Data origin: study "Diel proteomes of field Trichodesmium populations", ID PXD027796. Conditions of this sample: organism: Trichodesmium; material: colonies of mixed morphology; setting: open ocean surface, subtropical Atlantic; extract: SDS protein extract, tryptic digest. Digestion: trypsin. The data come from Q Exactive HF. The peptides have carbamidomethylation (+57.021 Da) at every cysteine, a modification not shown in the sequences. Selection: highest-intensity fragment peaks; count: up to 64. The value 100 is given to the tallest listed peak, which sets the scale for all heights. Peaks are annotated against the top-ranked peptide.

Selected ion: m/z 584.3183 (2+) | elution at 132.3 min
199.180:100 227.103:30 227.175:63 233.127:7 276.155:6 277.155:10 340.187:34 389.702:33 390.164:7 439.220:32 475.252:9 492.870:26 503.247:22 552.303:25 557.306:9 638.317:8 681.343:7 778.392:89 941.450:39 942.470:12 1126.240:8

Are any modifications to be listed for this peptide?
No, none.

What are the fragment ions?
199.180 is a(2) | 778.392 is y(6) | 227.175 is b(2) | 941.450 is y(7) | 340.187 is PEL internal | 389.702 is y(6)++ | 439.220 is y(3) | 227.103 is PE internal | 552.303 is y(4) | 503.247 is LYPE internal | 277.155 is LY internal | 681.343 is y(5) | 390.164 is YPE internal | 276.155 is y(2)

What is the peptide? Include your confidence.
  LLYPELYEK - 0.99